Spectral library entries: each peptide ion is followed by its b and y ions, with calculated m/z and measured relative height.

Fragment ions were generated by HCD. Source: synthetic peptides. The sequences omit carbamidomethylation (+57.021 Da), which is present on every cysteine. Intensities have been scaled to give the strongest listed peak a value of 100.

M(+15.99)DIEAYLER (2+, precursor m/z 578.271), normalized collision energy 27
175.12   7 y1
263.07   47 b2
304.16   8 y2
376.15   43 b3
417.25   13 y3
447.24   1 y7^2
505.20   8 b4
576.23   4 b5
580.31   30 y4
651.35   50 y5
739.30   1 b6
780.39   100 y6
893.47   37 y7
1008.50   16 y8

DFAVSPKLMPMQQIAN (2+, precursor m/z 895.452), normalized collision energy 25
133.06   11 y1
204.10   15 y2
263.10   20 b2
317.18   17 y3
334.14   73 b3
433.21   42 b4
445.24   12 y4
520.24   23 b5
543.79   4 b10^2
573.30   4 y5
609.31   2 b11^2
635.84   4 y11^2
673.34   26 b12^2
679.35   4 y12^2
737.37   100 b13^2
745.39   2 b7
793.91   51 b14^2
801.39   39 y7
829.43   22 b15^2
858.47   20 b8
932.43   4 y8
989.51   84 b9
1086.57   2 b10
1217.61   17 b11
1270.66   9 y11
1345.66   14 b12
1357.70   11 y12
1473.72   7 b13

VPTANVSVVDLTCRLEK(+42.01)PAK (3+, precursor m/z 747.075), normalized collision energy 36
147.11   43 y1
197.13   28 b2
218.15   17 y2
298.18   6 b3
315.20   100 y3
369.21   4 b4
483.26   27 b5
485.31   32 y4
614.35   6 y5
629.35   24 y10^2
686.87   15 y11^2
736.40   25 y12^2
785.93   18 y13^2
829.45   80 y14^2
878.98   11 y15^2
936.01   25 y16^2
963.01   6 b17^2
971.52   27 y17^2
1022.05   21 y18^2
1043.57   6 y8
1144.61   26 y9
1257.70   31 y10
1372.73   38 y11
1471.79   33 y12
1570.86   7 y13
1657.89   19 y14

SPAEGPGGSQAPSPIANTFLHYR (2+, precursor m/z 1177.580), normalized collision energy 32
175.12   13 y1
185.09   10 b2
256.13   12 b3
338.18   22 y2
385.17   10 b4
442.19   4 b5
475.24   29 y3
588.33   13 y4
596.27   5 b7
653.29   9 b8
735.39   8 y5
740.32   8 b9
836.44   10 y6
868.38   8 b10
939.42   22 b11
950.48   14 y7
956.99   19 y18^2
985.50   29 y19^2
1021.52   22 y8
1134.06   6 y22^2
1231.66   34 y10
1318.69   8 y11
1415.74   100 y12
1486.78   29 y13
1701.87   8 y15
1912.97   6 y18